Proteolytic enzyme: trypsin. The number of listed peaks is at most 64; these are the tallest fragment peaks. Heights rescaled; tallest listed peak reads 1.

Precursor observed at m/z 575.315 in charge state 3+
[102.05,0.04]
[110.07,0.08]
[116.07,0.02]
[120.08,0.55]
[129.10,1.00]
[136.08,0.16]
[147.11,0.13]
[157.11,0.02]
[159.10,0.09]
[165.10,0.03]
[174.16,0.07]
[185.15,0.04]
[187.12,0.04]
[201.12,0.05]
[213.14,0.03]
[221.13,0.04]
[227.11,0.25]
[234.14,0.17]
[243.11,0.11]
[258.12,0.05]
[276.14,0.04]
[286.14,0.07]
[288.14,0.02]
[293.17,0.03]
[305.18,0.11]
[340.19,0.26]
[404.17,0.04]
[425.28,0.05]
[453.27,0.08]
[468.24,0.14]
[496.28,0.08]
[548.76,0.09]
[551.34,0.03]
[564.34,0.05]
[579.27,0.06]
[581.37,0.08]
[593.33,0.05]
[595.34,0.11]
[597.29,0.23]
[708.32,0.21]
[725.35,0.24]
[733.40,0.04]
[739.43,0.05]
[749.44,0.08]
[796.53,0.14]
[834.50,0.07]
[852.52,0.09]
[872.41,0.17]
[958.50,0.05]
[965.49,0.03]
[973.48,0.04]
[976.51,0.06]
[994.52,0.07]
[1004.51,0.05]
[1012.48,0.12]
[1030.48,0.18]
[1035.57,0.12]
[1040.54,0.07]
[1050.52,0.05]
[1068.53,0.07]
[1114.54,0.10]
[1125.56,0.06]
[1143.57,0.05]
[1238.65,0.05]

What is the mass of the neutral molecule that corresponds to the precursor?
Evaluating 3 × (m/z − 1.00728) gives 1722.923 Da.

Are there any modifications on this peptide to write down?
No, none to report.

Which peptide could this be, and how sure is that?
LKPELLGTFQEYASK - 99%

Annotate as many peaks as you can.
102.05 = immonium E, 120.08 = immonium F, 129.10 = y1-H2O+, 136.08 = immonium Y, 234.14 = y2+, 305.18 = y3+, 340.19 = int. PEL, 453.27 = int. PELL, 468.24 = y4+, 564.34 = b5-NH3+, 579.27 = y5-H2O+, 581.37 = b5+, 597.29 = y5+, 708.32 = y6-NH3+, 725.35 = y6+, 834.50 = b8-H2O+, 852.52 = b8+, 872.41 = y7+, 1012.48 = y9-H2O+, 1030.48 = y9+, 1125.56 = y10-H2O+, 1143.57 = y10+, 1238.65 = y11-H2O+

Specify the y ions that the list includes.
y2, y3, y4, y5, y6, y7, y9 and y10.

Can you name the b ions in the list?
b5 and b8.

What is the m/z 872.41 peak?
At m/z 872.41 the ion is y7+, which denotes the last 7 residues (FQEYASK), charge 1+.

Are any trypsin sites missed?
None present.